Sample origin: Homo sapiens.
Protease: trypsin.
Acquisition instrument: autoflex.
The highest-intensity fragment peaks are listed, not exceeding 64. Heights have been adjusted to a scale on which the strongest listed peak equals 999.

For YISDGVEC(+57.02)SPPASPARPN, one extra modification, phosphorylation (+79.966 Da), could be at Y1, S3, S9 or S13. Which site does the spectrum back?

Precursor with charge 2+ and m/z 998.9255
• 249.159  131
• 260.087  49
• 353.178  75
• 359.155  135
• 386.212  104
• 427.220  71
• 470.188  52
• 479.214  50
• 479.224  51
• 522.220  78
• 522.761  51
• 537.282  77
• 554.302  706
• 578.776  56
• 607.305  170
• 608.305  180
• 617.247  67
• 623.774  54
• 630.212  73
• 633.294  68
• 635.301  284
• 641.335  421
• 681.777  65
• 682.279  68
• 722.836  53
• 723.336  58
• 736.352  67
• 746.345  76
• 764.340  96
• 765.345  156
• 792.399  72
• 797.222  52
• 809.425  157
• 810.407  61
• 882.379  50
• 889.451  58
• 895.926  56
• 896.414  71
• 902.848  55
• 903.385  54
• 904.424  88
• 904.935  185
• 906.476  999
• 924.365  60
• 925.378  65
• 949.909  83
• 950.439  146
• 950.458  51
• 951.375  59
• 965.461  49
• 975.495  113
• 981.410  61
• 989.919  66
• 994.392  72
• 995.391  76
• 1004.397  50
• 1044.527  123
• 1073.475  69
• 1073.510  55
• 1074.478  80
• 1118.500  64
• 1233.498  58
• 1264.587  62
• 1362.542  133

Fits S9, not S13: y6 at 641.335, y8 at 809.425 and y9 at 906.476. Fits S9, not S3: b6 at 635.301, b7 at 764.340 and y12 at 1362.542. Judged by b6 at 635.301, b7 at 764.340 and y12 at 1362.542, the fit is to S9 and not to Y1. site: S9 | peptide: YISDGVEC(+57.02)S(+79.97)PPASPARPN.

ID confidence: high
Interpreted peaks:
m/z 249.159: a2
m/z 260.087: int SDG
m/z 353.178: int PPAS
m/z 359.155: int SDGV
m/z 386.212: y3
m/z 479.214: b4
m/z 537.282: y5-NH3
m/z 554.302: y5
m/z 607.305: a6
m/z 617.247: y11^2
m/z 635.301: b6
m/z 641.335: y6
m/z 681.777: y12^2
m/z 682.279: y12^2+i
m/z 736.352: a7
m/z 746.345: b7-H2O
m/z 764.340: b7
m/z 792.399: y8-NH3
m/z 809.425: y8
m/z 889.451: y9-NH3
m/z 906.476: y9
m/z 924.365: b8
m/z 975.495: y10-H3PO4
m/z 989.919: precursor-H2O^2
m/z 1073.475: y10
m/z 1074.478: y10+i
m/z 1233.498: y11
m/z 1264.587: y12-H3PO4
m/z 1362.542: y12